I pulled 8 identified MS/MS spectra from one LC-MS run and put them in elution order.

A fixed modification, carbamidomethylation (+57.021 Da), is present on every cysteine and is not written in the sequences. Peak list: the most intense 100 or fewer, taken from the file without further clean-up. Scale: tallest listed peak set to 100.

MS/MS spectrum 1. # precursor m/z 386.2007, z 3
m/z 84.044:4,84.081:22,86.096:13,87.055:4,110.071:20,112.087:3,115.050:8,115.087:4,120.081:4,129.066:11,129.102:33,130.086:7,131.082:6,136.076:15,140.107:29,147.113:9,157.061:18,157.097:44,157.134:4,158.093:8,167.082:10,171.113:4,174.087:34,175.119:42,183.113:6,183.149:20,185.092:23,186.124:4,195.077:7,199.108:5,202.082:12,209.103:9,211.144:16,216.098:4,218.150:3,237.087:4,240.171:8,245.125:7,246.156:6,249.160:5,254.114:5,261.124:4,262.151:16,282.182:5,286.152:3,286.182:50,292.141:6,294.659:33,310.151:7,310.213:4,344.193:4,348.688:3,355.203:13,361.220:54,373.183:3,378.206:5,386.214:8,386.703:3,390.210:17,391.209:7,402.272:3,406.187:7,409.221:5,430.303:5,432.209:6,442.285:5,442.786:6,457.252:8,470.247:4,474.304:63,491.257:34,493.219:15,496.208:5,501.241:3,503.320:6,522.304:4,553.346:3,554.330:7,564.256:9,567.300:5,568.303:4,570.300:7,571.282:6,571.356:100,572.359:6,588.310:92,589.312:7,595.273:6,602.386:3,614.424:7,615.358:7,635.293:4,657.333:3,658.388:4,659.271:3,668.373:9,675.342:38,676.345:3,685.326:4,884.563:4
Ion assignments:
y1: 175.119
H immonium: 110.071
y4: 493.219
L/I immonium: 86.096
y5: 564.256
b2: 209.103
y1-NH3: 158.093
b3: 310.151
y3: 406.187
b3-H2O: 292.141
y2: 246.156
b4: 409.221
b5: 522.304
y6: 635.293
R-NH3 immonium: 112.087
Call: AHTVLAASCAR
Reliability: highly likely, 90%
PTMs: only the fixed ones | Share of listed intensity explained: 12% | Bond coverage: 9 of 10 | Order not fixed by the main ion series: A1-H2
Likely co-fragmented peptide: NSPLVSR (2+), giving b2 202.082, y2 262.151, y3 361.220, y4 474.304, y5 571.356, y6 658.388

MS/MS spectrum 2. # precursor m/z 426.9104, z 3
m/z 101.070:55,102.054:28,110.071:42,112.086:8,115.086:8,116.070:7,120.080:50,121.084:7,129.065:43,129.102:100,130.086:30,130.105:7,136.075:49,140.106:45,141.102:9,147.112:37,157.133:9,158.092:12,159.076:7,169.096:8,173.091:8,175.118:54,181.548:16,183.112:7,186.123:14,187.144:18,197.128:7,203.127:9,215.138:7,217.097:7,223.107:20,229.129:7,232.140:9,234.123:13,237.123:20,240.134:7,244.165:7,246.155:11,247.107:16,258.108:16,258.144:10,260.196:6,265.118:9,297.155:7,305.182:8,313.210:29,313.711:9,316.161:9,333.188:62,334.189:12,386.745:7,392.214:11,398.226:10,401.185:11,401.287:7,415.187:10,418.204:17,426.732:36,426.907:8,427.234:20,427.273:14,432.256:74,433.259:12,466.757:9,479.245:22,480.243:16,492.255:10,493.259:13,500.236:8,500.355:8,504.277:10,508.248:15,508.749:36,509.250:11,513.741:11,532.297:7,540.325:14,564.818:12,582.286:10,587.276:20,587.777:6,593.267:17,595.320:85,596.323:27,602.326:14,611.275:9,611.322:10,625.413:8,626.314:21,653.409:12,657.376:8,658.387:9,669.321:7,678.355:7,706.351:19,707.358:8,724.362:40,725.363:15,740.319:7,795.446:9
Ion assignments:
y1-H2O: 129.102
F immonium: 120.080
y1: 147.112
y1-NH3: 130.086
y5: 479.245
y6: 626.314
b5: 540.325
b6: 653.409
y4: 392.214
R-NH3 immonium: 112.086
prec^3: 426.907
y3: 305.182
a6: 625.413
y10^2: 532.297
y1-H2O 13C: 130.105
F immonium 13C: 121.084
Call: SKRPALFSSSAK
Reliability: highly likely, 90%
PTMs: none | Share of listed intensity explained: 19% | Bond coverage: 7 of 11 | Order not fixed by the main ion series: S1-K2, R3-A5, S10-A11

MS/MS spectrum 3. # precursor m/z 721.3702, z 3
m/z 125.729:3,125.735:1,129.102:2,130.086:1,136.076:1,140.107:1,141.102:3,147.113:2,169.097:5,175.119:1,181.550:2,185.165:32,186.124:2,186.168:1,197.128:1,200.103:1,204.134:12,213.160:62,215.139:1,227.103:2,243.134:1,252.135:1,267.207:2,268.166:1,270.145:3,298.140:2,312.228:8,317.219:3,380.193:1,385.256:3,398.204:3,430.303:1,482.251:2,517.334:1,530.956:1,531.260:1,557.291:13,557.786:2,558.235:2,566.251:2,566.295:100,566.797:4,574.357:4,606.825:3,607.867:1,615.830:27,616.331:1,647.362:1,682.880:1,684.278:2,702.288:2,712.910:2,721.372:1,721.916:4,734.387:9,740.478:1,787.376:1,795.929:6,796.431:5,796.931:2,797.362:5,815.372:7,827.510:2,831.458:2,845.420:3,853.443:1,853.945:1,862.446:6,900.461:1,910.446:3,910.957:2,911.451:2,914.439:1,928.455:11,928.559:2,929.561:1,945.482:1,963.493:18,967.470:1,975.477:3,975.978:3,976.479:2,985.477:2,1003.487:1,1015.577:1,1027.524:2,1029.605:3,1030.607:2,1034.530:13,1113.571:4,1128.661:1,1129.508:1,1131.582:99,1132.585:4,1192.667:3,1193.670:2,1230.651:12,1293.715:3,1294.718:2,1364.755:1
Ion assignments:
b2: 213.160
a2: 185.165
y15^2: 795.929
y15^2 13C: 796.431
y3: 385.256
y18^2 13C: 975.978
y10: 1029.605
y18^2: 975.477
y12: 1293.715
y11: 1192.667
y9: 928.559
y15^2 13C2: 796.931
y10 13C: 1030.607
y12 13C: 1294.718
y11 13C: 1193.670
y8: 827.510
int(PEA): 298.140
y18^2 13C2: 976.479
y16^2: 853.443
Y immonium: 136.076
y1: 175.119
y13: 1364.755
y7: 740.478
y13^2: 682.880
y12^2: 647.362
y9 13C: 929.561
prec^3: 721.372
a2 13C: 186.168
y16^2 13C: 853.945
Call: VLEDDPEATYTTSGGKIPIR
Reliability: almost certain, 99%
PTMs: none | Share of listed intensity explained: 25% | Bond coverage: 12 of 19 | Order not fixed by the main ion series: V1-L2, E3-D4, P6-E7, G14-I17, P18-I19
Likely co-fragmented peptide: LVVPATQCGSLIGK (2+), giving y1 147.113, y2 204.134, b3 312.228, y3 317.219, y4 430.303, y5 517.334, y6 574.357, y7 734.387, y8 862.446, y9 963.493, y10 1034.530, y11 1131.582, y12 1230.651

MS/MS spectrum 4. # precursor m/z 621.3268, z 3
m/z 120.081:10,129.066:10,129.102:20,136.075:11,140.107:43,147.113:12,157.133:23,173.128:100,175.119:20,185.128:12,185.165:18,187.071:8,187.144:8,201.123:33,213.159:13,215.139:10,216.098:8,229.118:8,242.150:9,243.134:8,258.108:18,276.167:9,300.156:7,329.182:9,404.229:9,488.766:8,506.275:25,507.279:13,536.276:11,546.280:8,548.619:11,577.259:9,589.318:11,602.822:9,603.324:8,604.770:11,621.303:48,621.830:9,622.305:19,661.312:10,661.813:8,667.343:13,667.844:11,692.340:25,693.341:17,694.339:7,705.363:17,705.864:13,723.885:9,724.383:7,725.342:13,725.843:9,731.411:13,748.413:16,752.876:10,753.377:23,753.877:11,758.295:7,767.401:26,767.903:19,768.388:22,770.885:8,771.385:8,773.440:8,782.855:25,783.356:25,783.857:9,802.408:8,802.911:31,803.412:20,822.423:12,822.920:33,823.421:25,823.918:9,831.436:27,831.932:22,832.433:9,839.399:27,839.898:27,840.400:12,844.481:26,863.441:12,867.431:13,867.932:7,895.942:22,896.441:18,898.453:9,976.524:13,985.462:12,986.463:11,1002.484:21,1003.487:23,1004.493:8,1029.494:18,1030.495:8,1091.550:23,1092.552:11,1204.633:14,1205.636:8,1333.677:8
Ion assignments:
a2: 173.128
b2: 201.123
y14-NH3^2: 822.920
y14^2: 831.436
y13^2: 767.401
y14-NH3^2 13C: 823.421
y9: 1091.550
y14^2 13C: 831.932
y1-H2O: 129.102
y13^2 13C: 767.903
y6: 748.413
y10: 1204.633
y8: 976.524
y11^2: 667.343
y7: 863.441
y1: 147.113
y14-H2O^2: 822.423
y11^2 13C: 667.844
y9 13C: 1092.552
y14^2 13C2: 832.433
y12^2: 723.885
b3: 329.182
y10^2: 602.822
y14-NH3^2 13C2: 823.918
y10 13C: 1205.636
y11: 1333.677
y8^2: 488.766
y9^2: 546.280
y10^2 13C: 603.324
y12^2 13C: 724.383
Call: TVQSLEIDLDSMRNLK
Reliability: almost certain, 99%
PTMs: none | Share of listed intensity explained: 34% | Bond coverage: 10 of 15 | Order not fixed by the main ion series: T1-V2, S11-L15

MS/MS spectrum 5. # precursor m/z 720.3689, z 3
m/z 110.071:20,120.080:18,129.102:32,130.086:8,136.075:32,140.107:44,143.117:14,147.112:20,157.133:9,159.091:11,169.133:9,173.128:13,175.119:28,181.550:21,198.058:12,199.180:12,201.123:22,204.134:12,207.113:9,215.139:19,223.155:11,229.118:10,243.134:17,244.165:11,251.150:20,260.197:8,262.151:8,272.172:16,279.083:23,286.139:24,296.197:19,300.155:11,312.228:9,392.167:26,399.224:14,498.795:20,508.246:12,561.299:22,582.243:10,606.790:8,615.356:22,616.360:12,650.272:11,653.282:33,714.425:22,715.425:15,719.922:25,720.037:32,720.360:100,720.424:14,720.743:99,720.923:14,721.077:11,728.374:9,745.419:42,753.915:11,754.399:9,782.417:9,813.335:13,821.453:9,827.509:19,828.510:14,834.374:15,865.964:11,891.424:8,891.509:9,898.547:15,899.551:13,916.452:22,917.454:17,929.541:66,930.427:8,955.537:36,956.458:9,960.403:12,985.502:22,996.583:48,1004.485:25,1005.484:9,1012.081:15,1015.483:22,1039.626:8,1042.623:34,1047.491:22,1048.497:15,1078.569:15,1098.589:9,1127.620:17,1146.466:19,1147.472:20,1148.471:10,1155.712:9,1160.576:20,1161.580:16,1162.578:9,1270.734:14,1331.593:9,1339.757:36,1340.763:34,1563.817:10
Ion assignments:
b6: 653.282
y1-H2O: 129.102
Y immonium: 136.075
y9: 985.502
H immonium: 110.071
y1: 147.112
y14^2: 753.915
b5: 582.243
y10: 1098.589
b9-H2O: 930.427
y2: 260.197
y1-NH3: 130.086
Call: HCGNIAPPTIISSGSMLYIK
Reliability: highly likely, 90%
PTMs: only the fixed ones | Share of listed intensity explained: 11% | Bond coverage: 6 of 19 | Order not fixed by the main ion series: H1-I5, P7-I10, S12-Y18
Likely co-fragmented peptide: M[+15.9949]MLMSTATAFYR (2+), giving y1 175.119, b2 279.083, b3 392.167, y6 728.374, y8 916.452, y9 1047.491, y10 1160.576

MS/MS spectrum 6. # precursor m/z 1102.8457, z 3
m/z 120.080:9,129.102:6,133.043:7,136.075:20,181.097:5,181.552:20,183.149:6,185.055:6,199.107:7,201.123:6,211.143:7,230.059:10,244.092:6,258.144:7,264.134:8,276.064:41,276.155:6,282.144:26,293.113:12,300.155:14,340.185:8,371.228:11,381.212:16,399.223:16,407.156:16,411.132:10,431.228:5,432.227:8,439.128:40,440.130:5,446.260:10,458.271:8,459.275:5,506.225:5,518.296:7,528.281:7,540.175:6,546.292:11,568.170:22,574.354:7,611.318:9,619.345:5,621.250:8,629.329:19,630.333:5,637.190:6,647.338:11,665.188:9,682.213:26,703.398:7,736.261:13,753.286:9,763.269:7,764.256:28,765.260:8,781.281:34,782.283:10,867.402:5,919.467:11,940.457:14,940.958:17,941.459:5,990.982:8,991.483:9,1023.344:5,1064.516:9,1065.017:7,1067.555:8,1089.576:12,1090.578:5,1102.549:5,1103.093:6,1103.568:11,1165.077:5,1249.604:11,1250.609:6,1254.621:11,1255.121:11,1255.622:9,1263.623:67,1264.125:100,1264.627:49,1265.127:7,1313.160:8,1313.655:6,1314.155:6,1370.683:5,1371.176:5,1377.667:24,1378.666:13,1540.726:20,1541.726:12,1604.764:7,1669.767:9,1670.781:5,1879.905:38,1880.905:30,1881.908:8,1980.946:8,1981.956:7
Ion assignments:
y23^2 13C: 1264.125
y23^2: 1263.623
y23^2 13C2: 1264.627
b2: 276.064
b3: 439.128
y17: 1879.905
b6: 781.281
y17 13C: 1880.905
b6-NH3: 764.256
int(PTT-H2O): 282.144
b5: 682.213
y13: 1377.667
b4: 568.170
Y immonium: 136.075
y14: 1540.726
y17^2 13C: 940.958
int(VPTT): 399.223
int(YEN): 407.156
int(PTT): 300.155
y17^2: 940.457
y13 13C: 1378.666
int(YE): 293.113
y14 13C: 1541.726
y10: 1089.576
y11: 1249.604
int(PTTVF): 546.292
y23-H2O^2: 1254.621
y23-H2O^2 13C: 1255.121
int(PTTVFT): 647.338
y8: 919.467
y4: 446.260
b6 13C: 782.283
a3: 411.132
y18^2 13C: 991.483
y19^2: 1064.516
b5-NH3: 665.188
F immonium: 120.080
y15: 1669.767
y23-H2O^2 13C2: 1255.622
a6: 753.286
y18^2: 990.982
b6-NH3 13C: 765.260
y18: 1980.946
y17 13C2: 1881.908
y24^2: 1313.160
int(PLE): 340.185
a1: 133.043
int(PT): 199.107
y18 13C: 1981.956
y23^2 13C3: 1265.127
y2-H2O: 258.144
b6-H2O: 763.269
y6: 703.398
int(PL): 211.143
y5: 574.354
y19^2 13C: 1065.017
int(TV): 201.123
int(EN): 244.092
y11 13C: 1250.609
y24^2 13C: 1313.655
y1-H2O: 129.102
int(PL-CO): 183.149
y24^2 13C2: 1314.155
y2: 276.155
a4: 540.175
int(YENV): 506.225
y15 13C: 1670.781
y17^2 13C2: 941.459
int(PT-H2O): 181.097
b3 13C: 440.130
y10 13C: 1090.578
Call: CDYENVPTTVFTPLEYGACGLSEEKAVEK
Reliability: almost certain, 99%
PTMs: only the fixed ones | Share of listed intensity explained: 82% | Bond coverage: 18 of 28 | Order not fixed by the main ion series: C1-D2, P7-V10, P13-L14, G17-A18, G20-L21, S22-E23, A26-V27, E28-K29

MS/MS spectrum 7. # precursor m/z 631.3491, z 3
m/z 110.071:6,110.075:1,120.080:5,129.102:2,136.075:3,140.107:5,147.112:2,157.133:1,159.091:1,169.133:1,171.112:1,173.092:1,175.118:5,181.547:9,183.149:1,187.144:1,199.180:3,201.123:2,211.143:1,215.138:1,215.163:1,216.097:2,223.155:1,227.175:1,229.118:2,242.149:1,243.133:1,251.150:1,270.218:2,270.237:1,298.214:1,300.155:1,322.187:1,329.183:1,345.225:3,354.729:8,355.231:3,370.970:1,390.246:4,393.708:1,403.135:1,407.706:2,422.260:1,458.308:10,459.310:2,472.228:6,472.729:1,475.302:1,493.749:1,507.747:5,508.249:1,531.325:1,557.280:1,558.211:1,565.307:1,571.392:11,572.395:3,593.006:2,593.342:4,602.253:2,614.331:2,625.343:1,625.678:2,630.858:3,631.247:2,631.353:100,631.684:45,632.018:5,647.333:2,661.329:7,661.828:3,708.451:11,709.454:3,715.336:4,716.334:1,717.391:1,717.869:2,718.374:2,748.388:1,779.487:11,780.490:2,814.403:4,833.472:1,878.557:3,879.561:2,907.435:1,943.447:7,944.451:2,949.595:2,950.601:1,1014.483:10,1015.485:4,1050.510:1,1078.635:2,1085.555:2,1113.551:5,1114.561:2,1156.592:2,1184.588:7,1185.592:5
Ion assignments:
prec^3: 631.353
prec^3 13C: 631.684
y5: 571.392
y6: 708.451
y7: 779.487
b9: 1014.483
y4: 458.308
y6^2: 354.729
b11: 1184.588
b8: 943.447
b12^2: 661.329
H immonium: 110.071
b8^2: 472.228
y1: 175.118
b10: 1113.551
b11 13C: 1185.592
b9^2: 507.747
prec^3 13C2: 632.018
y16^3 13C: 593.342
b7: 814.403
b6: 715.336
b9 13C: 1015.485
y7^2: 390.246
y6 13C: 709.454
y6^2 13C: 355.231
b12^2 13C: 661.828
y3: 345.225
y8: 878.557
int(IL-CO): 199.180
y5 13C: 572.395
b13^2: 717.869
y7 13C: 780.490
int(SQ): 216.097
b13^2 13C: 718.374
y16^3: 593.006
prec-NH3^3: 625.678
y8 13C: 879.561
int(DL): 229.118
b8 13C: 944.451
b10 13C: 1114.561
a11: 1156.592
y10: 1078.635
b5: 602.253
y9: 949.595
int(DL-CO): 201.123
a10: 1085.555
b7^2: 407.706
y4 13C: 459.310
y9^2: 475.302
int(IL): 227.175
b8^2 13C: 472.729
b6 13C: 716.334
b9^2 13C: 508.249
b10^2: 557.280
prec-H2O^3: 625.343
int(HI-CO): 223.155
int(AHI): 322.187
int(VEA): 300.155
int(AV): 171.112
y9 13C: 950.601
int(AVA): 242.149
int(HI): 251.150
Call: DSQRDLVEAVAHILGIR
Reliability: almost certain, 99%
PTMs: none | Share of listed intensity explained: 84% | Bond coverage: 12 of 16 | Order not fixed by the main ion series: S2-D5, G15-I16

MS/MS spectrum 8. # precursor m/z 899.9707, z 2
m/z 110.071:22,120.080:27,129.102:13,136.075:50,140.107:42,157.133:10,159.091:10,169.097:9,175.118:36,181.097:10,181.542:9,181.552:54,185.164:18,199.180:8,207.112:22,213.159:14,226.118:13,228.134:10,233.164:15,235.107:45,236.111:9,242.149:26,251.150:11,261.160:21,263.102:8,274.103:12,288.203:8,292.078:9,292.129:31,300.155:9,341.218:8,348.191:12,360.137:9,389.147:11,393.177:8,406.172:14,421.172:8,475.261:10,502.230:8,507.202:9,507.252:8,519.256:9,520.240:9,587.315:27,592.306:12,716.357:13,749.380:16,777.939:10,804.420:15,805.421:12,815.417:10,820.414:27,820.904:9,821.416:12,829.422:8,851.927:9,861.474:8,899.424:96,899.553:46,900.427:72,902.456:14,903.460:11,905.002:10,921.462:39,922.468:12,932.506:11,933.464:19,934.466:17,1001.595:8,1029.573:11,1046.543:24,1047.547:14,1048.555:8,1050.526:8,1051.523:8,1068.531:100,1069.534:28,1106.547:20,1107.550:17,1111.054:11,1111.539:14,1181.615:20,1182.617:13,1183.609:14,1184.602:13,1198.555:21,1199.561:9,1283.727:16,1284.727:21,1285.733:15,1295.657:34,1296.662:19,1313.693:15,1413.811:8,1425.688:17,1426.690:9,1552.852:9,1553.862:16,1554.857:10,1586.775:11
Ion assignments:
y9: 1068.531
Y immonium: 136.075
y8: 921.462
y1: 175.118
y11: 1295.657
y9 13C: 1069.534
F immonium: 120.080
y7: 820.414
y11 13C: 1296.662
a2: 185.164
y6: 749.380
int(YQN): 406.172
b2: 213.159
y8 13C: 922.468
y7 13C: 821.416
y13: 1586.775
int(YQNI): 519.256
y9-H2O: 1050.526
y9-H2O 13C: 1051.523
y2: 288.203
Call: LVYQNIFTAMQAMIR
Reliability: almost certain, 99%
PTMs: none | Share of listed intensity explained: 27% | Bond coverage: 8 of 14 | Order not fixed by the main ion series: L1-V2, Y3-Q4, N5-I6, M10-M13

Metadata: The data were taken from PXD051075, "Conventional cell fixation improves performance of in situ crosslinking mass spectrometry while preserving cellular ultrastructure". Organisms in this study: Escherichia coli and Homo sapiens. The study tests whether pre-fixing cells with 4% formaldehyde, optionally followed by Triton X-100 permeabilization, preserves cell structure and improves in situ protein labeling and crosslinking for crosslinking mass spectrometry. These runs are monovalent NHS-ester labeling experiments in A549 lung carcinoma cells, comparing live cells with formaldehyde-fixed and fixed plus permeabilized cells, to measure the percent of the proteome labeled. Recorded for this sample: strain: A549; material: cells; treatment: 4% formaldehyde fixation; dose: 1 mM labeling reagent; time: 30 min labeling; medium: Ham's F-12K with 10% FBS. The digest was prepared with trypsin. The measurements used Orbitrap Eclipse as the mass spectrometer and HCD for fragmentation.